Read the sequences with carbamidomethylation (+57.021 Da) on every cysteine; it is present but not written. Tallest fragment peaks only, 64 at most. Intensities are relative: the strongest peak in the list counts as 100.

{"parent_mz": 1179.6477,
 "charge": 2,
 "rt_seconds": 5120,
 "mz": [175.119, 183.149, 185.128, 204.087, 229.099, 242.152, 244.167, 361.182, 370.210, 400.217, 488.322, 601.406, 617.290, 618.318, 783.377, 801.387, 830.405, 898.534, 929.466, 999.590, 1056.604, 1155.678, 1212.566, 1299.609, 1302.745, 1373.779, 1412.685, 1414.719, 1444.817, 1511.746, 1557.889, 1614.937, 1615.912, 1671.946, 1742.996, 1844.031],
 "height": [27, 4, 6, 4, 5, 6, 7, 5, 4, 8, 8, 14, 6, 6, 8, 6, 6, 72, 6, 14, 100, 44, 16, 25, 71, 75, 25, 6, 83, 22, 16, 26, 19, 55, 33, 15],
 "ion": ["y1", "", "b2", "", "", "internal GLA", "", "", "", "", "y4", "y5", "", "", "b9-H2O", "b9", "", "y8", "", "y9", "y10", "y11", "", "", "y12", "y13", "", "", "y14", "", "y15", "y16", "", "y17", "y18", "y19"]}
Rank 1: ALIGCTAGGLAAFVGTPAEISLIR - 0.99
Modifications: only the fixed ones; Explained intensity: 80%; Bonds covered: 16 of 23; Protein's organism: Dreissena polymorpha; Precursor neutral mass: 2357.281 Da

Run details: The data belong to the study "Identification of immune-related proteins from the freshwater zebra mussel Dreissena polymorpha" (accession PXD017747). The sample was obtained from Dreissena polymorpha. The proteins were cleaved with trypsin. Measurements were performed with Q Exactive HF as the instrument.